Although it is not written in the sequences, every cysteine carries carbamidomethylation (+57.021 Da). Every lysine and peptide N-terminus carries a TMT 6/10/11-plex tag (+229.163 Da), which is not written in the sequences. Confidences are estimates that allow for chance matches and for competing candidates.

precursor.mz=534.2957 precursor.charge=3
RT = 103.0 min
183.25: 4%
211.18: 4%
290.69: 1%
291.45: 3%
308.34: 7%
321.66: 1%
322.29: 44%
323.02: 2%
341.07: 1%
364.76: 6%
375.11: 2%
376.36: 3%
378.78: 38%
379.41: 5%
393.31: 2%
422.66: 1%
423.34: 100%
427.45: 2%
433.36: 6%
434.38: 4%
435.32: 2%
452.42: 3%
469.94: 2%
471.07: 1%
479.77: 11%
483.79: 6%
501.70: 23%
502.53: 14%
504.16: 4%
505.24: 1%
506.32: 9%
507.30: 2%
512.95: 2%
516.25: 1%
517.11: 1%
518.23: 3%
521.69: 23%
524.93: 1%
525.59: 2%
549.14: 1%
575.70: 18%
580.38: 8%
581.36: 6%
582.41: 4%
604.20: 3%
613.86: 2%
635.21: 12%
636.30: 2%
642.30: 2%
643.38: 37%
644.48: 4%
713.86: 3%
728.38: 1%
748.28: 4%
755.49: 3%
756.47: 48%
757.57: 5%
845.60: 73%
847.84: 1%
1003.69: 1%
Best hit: YLHIPLMEAER (0.99)
Elemental formula: C70[13C]4H118N17[15N]O19S | Error: +0.4 ppm | Share of listed intensity explained: 69% | Cleavages seen: 8 of 10 | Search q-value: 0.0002 | Neutral mass: 1599.865 Da
Peak identities: 322.29 (b3++), 378.78 (b4++), 423.34 (y7++), 479.77 (y8++), 483.79 (b6++), 504.16 (y4), 505.24 (y4 iso1), 506.32 (b2), 507.30 (b2 iso1), 613.86 (b8++), 635.21 (y5), 636.30 (y5 iso1), 643.38 (b3), 644.48 (b3 iso1), 713.86 (b10++), 748.28 (y6), 756.47 (b4), 757.57 (b4 iso1), 845.60 (y7)

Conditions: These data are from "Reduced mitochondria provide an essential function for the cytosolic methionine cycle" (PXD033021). Material from Paratrimastix pyriformis was analysed. Sample details: material: cells; tmt channels: differential centrifugation subcellular fractions (LOPIT). The digest was prepared with trypsin. Measured on Orbitrap Fusion (CID). Fragments were measured at unit resolution, so match them within 0.5 m/z.